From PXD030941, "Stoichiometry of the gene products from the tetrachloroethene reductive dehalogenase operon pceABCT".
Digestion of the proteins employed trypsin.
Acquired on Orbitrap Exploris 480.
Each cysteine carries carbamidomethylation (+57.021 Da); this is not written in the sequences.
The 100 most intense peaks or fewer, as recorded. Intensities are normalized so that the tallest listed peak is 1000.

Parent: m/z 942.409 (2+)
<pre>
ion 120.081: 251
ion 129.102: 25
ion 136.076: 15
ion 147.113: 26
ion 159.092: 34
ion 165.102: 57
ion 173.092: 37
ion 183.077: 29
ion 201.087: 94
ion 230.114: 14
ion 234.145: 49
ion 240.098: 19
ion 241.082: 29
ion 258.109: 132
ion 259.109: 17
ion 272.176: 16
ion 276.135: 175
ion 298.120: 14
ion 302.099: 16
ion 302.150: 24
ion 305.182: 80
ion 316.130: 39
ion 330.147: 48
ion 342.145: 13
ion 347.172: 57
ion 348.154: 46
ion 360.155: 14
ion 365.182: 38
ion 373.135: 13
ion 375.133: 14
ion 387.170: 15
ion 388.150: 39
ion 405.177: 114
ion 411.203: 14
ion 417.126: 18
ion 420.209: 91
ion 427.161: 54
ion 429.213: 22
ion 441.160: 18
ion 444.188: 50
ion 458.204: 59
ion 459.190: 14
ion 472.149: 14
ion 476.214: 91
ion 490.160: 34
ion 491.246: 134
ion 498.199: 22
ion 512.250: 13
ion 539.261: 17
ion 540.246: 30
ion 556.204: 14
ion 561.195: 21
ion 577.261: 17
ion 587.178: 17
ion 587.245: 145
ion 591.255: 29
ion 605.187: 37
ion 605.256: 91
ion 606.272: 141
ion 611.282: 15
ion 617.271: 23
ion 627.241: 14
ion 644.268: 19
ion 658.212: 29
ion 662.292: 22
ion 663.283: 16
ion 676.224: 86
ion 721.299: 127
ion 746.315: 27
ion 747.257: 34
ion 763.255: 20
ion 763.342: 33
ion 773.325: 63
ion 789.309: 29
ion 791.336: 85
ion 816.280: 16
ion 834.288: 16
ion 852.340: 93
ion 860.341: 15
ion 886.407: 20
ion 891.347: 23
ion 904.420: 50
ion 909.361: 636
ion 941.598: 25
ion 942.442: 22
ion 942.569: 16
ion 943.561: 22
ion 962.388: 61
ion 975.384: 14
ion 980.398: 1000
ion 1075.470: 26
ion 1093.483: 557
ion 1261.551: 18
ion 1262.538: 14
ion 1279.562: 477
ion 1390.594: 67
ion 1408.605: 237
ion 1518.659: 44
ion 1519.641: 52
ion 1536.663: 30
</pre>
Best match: EAFQEWIAGMDDADASK (firm)
PTMs: none; Chemical formula: C81H118N20O30S; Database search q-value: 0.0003; Measured neutral mass: 1882.803 Da
Assignments:
* 120.08 = immonium F
* 129.10 = y1-H2O
* 147.11 = y1
* 159.09 = immonium W
* 173.09 = a2
* 183.08 = b2-H2O
* 201.09 = b2
* 230.11 = int QE-CO
* 234.15 = y2
* 240.10 = int QE-H2O
* 258.11 = int QE
* 276.14 = int FQ
* 298.12 = int EW-H2O
* 302.10 = int DDA
* 305.18 = y3
* 316.13 = int EW
* 330.15 = b3-H2O
* 347.17 = int AFQ
* 348.15 = b3
* 373.14 = int DADA
* 375.13 = int AGMD
* 387.17 = int FQE-H2O
* 405.18 = int FQE
* 411.20 = int EWI-H2O
* 417.13 = int DDAD
* 420.21 = y4
* 429.21 = int EWI
* 444.19 = int QEW
* 458.20 = b4-H2O
* 459.19 = b4-NH3
* 476.21 = b4
* 491.25 = y5
* 577.26 = a5
* 587.25 = b5-H2O
* 591.26 = int FQEW
* 605.26 = b5
* 606.27 = y6
* 721.30 = y7
* 763.34 = a6
* 773.33 = b6-H2O
* 791.34 = b6
* 852.34 = y8
* 886.41 = b7-H2O
* 891.35 = y9-H2O
* 904.42 = b7
* 909.36 = y9
* 962.39 = y10-H2O
* 980.40 = y10
* 1075.47 = y11-H2O
* 1093.48 = y11
* 1261.55 = y12-H2O
* 1262.54 = y12-NH3
* 1279.56 = y12
* 1390.59 = y13-H2O
* 1408.61 = y13
* 1518.66 = y14-H2O
* 1519.64 = y14-NH3
* 1536.66 = y14